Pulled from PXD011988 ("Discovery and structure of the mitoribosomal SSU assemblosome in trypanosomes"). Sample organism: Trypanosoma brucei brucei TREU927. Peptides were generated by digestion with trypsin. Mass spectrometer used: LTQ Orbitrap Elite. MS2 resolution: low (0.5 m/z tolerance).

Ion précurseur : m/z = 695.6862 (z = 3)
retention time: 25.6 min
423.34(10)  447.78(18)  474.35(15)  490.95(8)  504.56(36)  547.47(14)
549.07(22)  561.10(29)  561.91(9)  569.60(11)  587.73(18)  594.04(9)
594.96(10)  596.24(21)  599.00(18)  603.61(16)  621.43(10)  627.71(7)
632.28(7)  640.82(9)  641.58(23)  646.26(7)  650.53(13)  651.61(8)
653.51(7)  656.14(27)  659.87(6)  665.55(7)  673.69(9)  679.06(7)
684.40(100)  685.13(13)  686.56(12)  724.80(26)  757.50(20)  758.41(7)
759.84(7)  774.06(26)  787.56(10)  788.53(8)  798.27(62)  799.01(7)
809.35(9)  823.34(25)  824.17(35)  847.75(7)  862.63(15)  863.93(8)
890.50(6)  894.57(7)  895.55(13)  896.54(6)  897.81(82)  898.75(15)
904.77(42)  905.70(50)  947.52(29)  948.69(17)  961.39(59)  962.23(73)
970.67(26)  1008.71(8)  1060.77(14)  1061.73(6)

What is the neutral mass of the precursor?
Multiplying (m/z − 1.00728) by 3 gives a neutral mass of 2084.037 Da.

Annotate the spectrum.
m/z 897.81: y_14++
m/z 798.27: y_12++
m/z 947.52: y_7
m/z 656.14: y_10++
m/z 724.80: y_11++
m/z 599.00: y_14+++
m/z 587.73: y_9++
m/z 948.69: y_7 isotope
m/z 474.35: y_7++ or b_4-NH3
m/z 650.53: y_5
m/z 787.56: y_6
m/z 423.34: y_3
m/z 632.28: y_5-H2O

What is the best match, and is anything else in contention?
QYAQFHHLLC[Carbamidomethyl]HQVYLK
Chance of being right: 0.99

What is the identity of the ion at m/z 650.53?
The peak at m/z 650.53 belongs to y_5, i.e. the last 5 residues (QVYLK), charge 1+.